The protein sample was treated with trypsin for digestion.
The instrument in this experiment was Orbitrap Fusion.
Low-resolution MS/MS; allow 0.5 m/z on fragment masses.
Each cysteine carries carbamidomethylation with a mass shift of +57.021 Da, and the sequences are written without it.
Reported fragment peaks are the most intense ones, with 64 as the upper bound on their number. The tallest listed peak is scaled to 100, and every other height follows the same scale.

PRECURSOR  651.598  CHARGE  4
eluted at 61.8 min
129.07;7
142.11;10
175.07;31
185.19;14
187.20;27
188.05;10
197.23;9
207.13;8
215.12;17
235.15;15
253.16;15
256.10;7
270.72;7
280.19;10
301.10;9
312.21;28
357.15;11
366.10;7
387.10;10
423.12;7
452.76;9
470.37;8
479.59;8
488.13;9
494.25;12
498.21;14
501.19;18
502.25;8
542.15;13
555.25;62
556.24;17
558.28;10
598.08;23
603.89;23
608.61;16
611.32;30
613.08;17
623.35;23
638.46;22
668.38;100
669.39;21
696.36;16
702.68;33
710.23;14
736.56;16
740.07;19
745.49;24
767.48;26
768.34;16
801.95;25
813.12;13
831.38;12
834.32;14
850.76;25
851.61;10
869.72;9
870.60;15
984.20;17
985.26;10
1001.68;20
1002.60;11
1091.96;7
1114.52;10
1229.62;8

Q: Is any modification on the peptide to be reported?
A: No reportable modification.

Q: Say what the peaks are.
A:
ion	m/z
y1	175.07
a2	187.20
b2-H2O	197.23
b2	215.12
y2	312.21
y3-H2O	423.12
y8²⁺	452.76
y13³⁺	494.25
y4	498.21
y5	555.25
y5 13C	556.24
y6	668.38
y6 13C	669.39
b14-H2O²⁺	736.56
b14²⁺	745.49
y7	767.48
y7 13C	768.34
b15²⁺	801.95
y15²⁺	834.32
b16²⁺	850.76
y18²⁺	984.20
y9	1001.68
y9 13C	1002.60
y10	1114.52
y11	1229.62

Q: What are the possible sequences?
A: LTTALHDLASTHIDLPHVIGGEHR (99%)

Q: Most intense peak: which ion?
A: At m/z 668.38: y6, corresponding to the last 6 residues (IGGEHR), charge 1+.